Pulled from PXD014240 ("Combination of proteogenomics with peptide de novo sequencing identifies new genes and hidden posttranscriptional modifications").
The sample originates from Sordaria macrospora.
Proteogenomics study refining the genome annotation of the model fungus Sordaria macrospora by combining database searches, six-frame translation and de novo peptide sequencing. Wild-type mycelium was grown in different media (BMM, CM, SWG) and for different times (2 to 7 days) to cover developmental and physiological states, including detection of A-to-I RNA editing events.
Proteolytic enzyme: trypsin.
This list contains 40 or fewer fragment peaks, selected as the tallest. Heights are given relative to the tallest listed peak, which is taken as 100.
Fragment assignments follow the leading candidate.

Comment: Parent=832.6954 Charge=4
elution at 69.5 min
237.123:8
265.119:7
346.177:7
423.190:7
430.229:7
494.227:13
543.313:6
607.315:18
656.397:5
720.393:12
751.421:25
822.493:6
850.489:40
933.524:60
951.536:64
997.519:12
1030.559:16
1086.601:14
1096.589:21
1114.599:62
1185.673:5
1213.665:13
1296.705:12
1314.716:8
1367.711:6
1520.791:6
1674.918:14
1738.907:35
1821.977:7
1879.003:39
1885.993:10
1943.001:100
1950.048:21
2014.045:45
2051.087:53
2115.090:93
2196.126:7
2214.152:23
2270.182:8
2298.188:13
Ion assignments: y17 (1943.001), y19 (2115.090), b9 (951.536), b10 (1114.599), b19-18 (2051.087), y18 (2014.045), b8 (850.489), y17-64 (1879.003), y15 (1738.907), b7 (751.421), y20 (2214.152), b10-18 (1096.589), y18-64 (1950.048), y5 (607.315), y9 (1030.559), a10 (1086.601), y15-64 (1674.918), b21 (2298.188), y4 (494.227), b11 (1213.665), y6 (720.393), b12-18 (1296.705), y16 (1885.993), b12 (1314.716), int TY-28 (237.123), int TY (265.119), y16-64 (1821.977), y3 (423.190), y4-64 (430.229), a8 (822.493), y5-64 (543.313), a11 (1185.673), y6-64 (656.397)
Putative peptide: AQNRPALVTYVTAGFPRPEQTPNVLLAM[+15.9949]EK
Match confidence: 99%
Modified residues: oxidation on M28
Intensity explained: 89%
Protein: Tryptophan synthase (SMACR_08139, A0A8S8ZDN7)
Residues: 13-42
Protein's organism: Sordaria macrospora
Residues the ladder does not order: A1-L7, P16-T21, P22-V24, M28-K30